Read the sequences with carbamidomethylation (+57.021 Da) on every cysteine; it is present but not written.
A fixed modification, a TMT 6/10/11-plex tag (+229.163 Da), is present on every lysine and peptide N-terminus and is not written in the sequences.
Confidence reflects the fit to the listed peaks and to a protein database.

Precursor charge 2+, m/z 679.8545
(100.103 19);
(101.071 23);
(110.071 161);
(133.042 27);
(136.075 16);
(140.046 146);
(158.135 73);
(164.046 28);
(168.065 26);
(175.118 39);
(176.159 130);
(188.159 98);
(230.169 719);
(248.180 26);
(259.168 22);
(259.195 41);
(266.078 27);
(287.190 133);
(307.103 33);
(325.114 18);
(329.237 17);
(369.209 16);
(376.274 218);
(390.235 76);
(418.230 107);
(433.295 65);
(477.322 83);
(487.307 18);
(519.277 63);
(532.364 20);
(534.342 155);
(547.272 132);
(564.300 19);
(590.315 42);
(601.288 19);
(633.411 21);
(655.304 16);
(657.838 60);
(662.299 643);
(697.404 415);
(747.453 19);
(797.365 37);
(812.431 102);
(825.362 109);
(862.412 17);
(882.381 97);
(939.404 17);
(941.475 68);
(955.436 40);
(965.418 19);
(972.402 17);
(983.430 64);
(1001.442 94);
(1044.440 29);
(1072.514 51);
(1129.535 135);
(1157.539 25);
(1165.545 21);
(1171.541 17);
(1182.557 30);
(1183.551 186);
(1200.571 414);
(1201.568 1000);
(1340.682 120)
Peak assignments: 376.274: y(1)+; 477.322: y(2)+; 534.342: y(3)+; 697.404: y(4)+; 812.431: y(5)+; 941.475: y(6)+; 1072.514: y(7)+; 287.190: b(1)+; 418.230: b(2)+; 547.272: b(3)+; 662.299: b(4)+; 825.362: b(5)+; 882.381: b(6)+; 983.430: b(7)+; 965.418: b(7)-H2O+; 259.195: a(1)+; 390.235: a(2)+; 519.277: a(3)+; 797.365: a(5)+; 955.436: a(7)+; 136.075: immonium Y; 230.169: cleaved tag
Peptide call: GMQ[Deamidated]DYGTK - 99%
Modifications: deamidation on Q3
Matched intensity: 50%
Cleavages seen: 7 of 7
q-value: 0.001
Taxon: Nematostella vectensis

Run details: Species sampled: Nematostella vectensis. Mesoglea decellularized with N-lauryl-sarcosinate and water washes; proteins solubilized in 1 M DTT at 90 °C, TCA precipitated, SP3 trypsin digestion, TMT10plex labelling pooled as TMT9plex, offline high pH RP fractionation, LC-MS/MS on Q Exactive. The sample: material: decellularized mesoglea (extracellular matrix). The enzyme used for digestion was trypsin. Instrument for these spectra: Q Exactive.